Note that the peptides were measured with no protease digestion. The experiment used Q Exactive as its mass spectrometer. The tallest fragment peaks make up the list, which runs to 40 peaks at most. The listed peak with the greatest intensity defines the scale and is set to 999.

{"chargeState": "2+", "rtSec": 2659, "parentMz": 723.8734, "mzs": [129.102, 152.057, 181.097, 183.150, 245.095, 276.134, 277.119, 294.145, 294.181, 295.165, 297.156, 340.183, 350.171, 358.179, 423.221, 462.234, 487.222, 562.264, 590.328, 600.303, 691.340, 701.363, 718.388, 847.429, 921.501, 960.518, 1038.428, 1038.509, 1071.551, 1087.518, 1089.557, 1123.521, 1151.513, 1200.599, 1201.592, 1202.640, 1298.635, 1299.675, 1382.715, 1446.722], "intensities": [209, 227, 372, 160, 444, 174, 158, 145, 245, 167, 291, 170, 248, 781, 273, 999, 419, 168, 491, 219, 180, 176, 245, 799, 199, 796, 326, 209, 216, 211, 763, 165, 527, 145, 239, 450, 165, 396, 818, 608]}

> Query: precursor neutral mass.
The neutral mass is 1445.732 Da, from (m/z − 1.00728) × 2.

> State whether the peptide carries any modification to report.
Yes, the peptide has oxidation on M1.

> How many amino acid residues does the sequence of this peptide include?
The peptide has 12 residues.

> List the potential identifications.
#1 M[+15.9949]PIEIEQKPAQF [99%]

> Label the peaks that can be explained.
181.097: b2-CH4SO
245.095: b2
276.134: y2-H2O
277.119: y2-NH3
294.145: y2
294.181: b3-CH4SO
297.156: internal PAQ
340.183: internal PIE
358.179: b3
423.221: b4-CH4SO
462.234: y4
487.222: b4
590.328: y5
600.303: b5
701.363: y6-NH3
718.388: y6
847.429: y7
921.501: b8-CH4SO
960.518: y8
1071.551: y9-H2O
1089.557: y9
1202.640: y10
1446.722: prec

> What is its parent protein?
RNA polymerase II-associated protein 3 (RPAP3, Q9H6T3), residues 526 to 537.

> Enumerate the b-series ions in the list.
b2, b3, b4 and b5.